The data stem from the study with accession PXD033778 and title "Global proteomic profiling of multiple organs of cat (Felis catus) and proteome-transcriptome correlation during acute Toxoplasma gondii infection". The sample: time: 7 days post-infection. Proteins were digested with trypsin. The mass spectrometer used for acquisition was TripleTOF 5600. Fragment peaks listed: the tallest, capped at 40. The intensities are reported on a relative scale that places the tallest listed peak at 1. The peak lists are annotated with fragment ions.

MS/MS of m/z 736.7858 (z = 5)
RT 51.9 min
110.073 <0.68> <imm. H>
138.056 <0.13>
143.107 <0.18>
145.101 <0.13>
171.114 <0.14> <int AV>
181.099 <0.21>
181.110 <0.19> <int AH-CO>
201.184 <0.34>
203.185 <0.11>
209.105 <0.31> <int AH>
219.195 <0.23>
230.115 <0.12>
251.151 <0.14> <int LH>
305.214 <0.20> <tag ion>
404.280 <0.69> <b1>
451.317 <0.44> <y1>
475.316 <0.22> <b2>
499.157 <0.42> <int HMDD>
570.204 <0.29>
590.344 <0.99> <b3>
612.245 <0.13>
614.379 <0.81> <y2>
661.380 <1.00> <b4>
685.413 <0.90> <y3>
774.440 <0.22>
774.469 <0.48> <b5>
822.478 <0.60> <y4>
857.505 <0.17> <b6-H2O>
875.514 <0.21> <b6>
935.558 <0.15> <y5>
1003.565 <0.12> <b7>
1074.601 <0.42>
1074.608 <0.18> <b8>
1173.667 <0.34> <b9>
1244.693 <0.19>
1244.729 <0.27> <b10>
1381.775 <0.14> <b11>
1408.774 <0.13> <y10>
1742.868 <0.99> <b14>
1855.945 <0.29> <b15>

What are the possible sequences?
[iTRAQ8plex]-VADALTQAVAHMDDLPTAM[Oxidation]SALSDLHAYK[iTRAQ8plex] (0.95)

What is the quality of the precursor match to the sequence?
Theory gives m/z 736.7842; the error is then +2.2 ppm.

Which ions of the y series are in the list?
y1, y2, y3, y4, y5 and y10.

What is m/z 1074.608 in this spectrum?
The ion b8 accounts for m/z 1074.608: the first 8 residues (VADALTQA), charge 1+.